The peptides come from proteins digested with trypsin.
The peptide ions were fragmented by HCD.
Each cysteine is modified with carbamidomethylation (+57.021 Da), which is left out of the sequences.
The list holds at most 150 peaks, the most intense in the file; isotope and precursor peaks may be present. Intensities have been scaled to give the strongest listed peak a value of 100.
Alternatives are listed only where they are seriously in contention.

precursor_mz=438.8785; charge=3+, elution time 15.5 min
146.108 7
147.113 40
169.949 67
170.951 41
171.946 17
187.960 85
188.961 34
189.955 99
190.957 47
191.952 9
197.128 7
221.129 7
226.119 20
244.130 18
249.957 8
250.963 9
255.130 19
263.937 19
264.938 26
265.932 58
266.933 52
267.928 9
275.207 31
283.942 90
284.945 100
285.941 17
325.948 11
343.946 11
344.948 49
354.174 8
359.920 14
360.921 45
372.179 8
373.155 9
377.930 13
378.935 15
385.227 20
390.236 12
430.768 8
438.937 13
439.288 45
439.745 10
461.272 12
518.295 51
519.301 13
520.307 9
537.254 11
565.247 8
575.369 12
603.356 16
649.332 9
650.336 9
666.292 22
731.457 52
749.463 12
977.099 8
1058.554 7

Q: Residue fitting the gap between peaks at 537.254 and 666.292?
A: Between the peaks lies a gap of 129.038, matching glutamate (E), for which the residue mass is 129.043.

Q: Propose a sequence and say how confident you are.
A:
#1 CKTFEMGADKK | high, 99%

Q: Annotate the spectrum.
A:
518.295,y5
147.113,y1
275.207,y2
666.292,b5
519.301,y5 iso1
390.236,y3
461.272,y4
537.254,b4
373.155,b3-NH3
520.307,y5 iso2
649.332,y6

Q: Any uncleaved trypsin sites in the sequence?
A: 2 skipped, after K2 and K10.

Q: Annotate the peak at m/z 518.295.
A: m/z 518.295 is assigned as y5, that is, the last 5 residues (GADKK), charge 1+.

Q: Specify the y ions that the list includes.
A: y1, y2, y3, y4, y5 and y6.